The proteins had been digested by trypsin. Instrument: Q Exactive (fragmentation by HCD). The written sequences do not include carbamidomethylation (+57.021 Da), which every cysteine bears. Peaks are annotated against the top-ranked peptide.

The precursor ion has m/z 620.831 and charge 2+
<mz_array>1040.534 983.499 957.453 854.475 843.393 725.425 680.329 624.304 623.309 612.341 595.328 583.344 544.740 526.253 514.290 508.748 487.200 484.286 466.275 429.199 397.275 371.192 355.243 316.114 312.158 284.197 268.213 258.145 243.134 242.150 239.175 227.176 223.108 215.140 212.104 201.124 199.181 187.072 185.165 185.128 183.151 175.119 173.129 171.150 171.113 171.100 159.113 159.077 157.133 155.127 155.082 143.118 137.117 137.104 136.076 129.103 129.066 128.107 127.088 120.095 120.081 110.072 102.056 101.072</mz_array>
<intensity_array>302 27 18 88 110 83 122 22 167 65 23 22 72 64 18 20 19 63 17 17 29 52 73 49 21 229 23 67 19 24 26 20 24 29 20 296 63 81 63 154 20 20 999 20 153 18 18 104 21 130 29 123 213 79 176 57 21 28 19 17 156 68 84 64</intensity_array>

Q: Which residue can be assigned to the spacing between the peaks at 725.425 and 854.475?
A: Gap 129.050: glutamate (E), residue mass 129.043.

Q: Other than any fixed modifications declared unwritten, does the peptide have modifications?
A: Yes, specifically a heavy SILAC label on K11.

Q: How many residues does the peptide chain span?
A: Residues: 11.

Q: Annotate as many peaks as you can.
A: 101.072 Imm-Q; 102.056 Imm-E; 137.117 y1-H2O+; 143.118 internal LG-CO; 155.127 y1+; 159.077 internal GE-CO; 171.113 internal LG; 173.129 a2+; 187.072 internal GE; 201.124 b2+; 215.140 internal EI-CO; 242.150 internal IQ; 243.134 internal EI; 258.145 b3+; 268.213 y2+; 316.114 internal GEE; 355.243 y3+; 371.192 internal EIQ; 429.199 internal LGEE; 466.275 y4-H2O+; 484.286 y4+; 612.341 y5+; 725.425 y6+; 854.475 y7+; 1040.534 y9+

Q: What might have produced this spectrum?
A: SLGEEIQESLK(+8.01)
Confidence: 0.99

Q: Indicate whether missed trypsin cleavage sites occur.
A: No, none.

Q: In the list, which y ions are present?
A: y1, y2, y3, y4, y5, y6, y7 and y9.

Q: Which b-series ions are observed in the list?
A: b2 and b3.

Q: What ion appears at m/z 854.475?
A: The peak at m/z 854.475 belongs to y7+, i.e. the last 7 residues (EIQESLK), charge 1+.